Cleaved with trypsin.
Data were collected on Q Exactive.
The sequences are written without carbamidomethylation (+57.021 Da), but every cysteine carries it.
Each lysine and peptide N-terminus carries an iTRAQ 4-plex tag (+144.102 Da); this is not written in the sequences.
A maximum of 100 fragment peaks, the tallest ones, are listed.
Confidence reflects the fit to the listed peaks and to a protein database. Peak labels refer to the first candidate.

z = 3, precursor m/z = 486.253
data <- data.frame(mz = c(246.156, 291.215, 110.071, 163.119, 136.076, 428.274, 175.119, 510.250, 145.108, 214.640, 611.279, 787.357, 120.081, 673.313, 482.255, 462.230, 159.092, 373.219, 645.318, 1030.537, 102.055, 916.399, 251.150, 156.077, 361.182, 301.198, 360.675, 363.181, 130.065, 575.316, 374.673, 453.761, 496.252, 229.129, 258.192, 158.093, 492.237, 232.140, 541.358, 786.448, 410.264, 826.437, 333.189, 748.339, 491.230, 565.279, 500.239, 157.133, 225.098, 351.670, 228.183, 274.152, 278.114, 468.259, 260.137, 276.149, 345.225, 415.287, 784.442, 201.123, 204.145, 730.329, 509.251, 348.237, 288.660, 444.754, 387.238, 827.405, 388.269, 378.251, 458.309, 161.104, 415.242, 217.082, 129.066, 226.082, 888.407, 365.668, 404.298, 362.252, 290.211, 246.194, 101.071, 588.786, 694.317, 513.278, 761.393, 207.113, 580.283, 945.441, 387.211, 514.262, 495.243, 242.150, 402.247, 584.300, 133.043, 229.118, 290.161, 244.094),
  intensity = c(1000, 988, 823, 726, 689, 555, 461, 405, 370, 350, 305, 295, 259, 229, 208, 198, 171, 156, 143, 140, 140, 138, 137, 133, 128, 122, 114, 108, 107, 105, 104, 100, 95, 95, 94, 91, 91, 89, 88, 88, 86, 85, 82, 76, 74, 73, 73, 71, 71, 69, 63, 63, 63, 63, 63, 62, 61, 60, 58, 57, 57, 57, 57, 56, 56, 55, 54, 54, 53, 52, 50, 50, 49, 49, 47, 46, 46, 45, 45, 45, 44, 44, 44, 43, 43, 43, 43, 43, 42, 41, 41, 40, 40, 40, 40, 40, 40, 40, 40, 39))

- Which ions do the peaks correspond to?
  291.22 y1 +K
428.27 y2 +H
214.64 y2(2+)
541.36 y3 +L
784.44 y5 +NE
276.15 b1 +M
363.18 b2 +S
510.25 b3 +F
673.31 b4 +Y
787.36 b5 +N
916.40 b6 +E
410.26 y2-H2O
492.24 b3-H2O
482.26 a3
645.32 a4
888.41 a6
102.06 Imm-E
110.07 Imm-H
120.08 Imm-F
136.08 Imm-Y
145.11 whole tag

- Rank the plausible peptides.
  MSFYNELHK - 99%

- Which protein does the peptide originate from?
  Nucleoporin NUP188 (Nup188, Q6ZQH8), residues 471 to 479.